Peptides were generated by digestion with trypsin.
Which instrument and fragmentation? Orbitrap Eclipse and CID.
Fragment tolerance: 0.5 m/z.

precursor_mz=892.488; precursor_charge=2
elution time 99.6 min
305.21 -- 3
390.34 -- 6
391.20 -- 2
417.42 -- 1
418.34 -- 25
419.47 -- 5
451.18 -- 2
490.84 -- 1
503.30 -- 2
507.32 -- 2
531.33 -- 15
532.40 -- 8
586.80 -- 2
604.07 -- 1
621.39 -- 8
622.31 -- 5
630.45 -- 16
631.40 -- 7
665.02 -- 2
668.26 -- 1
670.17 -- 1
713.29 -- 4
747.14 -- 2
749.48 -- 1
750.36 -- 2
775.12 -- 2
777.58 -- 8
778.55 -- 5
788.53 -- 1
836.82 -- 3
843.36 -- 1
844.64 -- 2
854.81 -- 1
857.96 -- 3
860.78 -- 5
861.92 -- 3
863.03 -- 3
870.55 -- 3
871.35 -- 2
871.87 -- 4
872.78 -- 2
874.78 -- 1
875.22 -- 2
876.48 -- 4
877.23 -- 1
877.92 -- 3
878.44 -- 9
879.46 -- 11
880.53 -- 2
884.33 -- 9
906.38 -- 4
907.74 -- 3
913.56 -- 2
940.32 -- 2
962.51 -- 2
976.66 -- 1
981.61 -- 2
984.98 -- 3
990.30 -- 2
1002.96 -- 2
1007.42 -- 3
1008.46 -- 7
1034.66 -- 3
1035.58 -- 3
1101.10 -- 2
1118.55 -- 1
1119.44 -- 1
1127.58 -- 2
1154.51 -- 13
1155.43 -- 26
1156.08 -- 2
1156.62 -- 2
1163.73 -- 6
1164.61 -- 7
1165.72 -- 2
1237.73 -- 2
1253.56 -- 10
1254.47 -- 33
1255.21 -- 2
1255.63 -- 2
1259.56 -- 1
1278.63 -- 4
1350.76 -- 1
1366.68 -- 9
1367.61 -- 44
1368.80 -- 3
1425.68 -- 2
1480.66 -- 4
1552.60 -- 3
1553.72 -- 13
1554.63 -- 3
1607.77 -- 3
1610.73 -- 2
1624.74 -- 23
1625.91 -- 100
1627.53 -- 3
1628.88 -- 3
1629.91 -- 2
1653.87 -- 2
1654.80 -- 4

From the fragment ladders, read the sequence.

Precursor at m/z 892.488 and 2+, hence neutral mass 1782.961 Da.

We read the y series from the C-terminus, starting from water plus a proton (19.018):
y? 507.32: +488.30 = a gap, not read here
y? 621.39: +114.07 = N
y? 750.36: +128.97 = E
y? 878.44: +128.08 = Q
y? 1007.42: +128.98 = E
y? 1154.51: +147.09 = F
y? 1253.56: +99.05 = V
y? 1366.68: +113.12 = L/I
Subtract the last y ion from the whole peptide (MH+): 417.29 = L/I with the terminal +304.21

Reading the b ions from the N-terminus, with a proton (1.007) as the start:
b1 418.34: +417.33 = L/I with the terminal +304.21
b2 531.33: +112.99 = L/I
b3 630.45: +99.12 = V
b4 777.58: +147.13 = F
b6 1034.66: +257.08 = a gap that fits A + W, or C(+57.02) + P, or E + Q, or R + T (order open)
b7 1163.73: +129.07 = E

So far the sequence reads [TMTpro]-LLVFEQEN[gap 488.30], with masses in place of the unread parts. L = Leu or Ile.

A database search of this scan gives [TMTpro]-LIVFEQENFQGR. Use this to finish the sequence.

488.30 = FQGR (calculated 488.250)
Whole peptide: calculated 1782.959 Da, measured 1782.961.

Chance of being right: 99%
Interpreted peaks: [(418.34, "b1"), (630.45, "b3"), (531.33, "b2"), (1154.51, "y9"), (1253.56, "y10"), (878.44, "y7"), (1366.68, "y11"), (884.33, "parent-NH3++"), (621.39, "y5"), (777.58, "b4"), (631.40, "b3 iso1"), (390.34, "a1"), (1163.73, "b7"), (419.47, "b1 iso1"), (778.55, "b4 iso1"), (1007.42, "y8"), (1034.66, "b6"), (750.36, "y6"), (507.32, "y4")]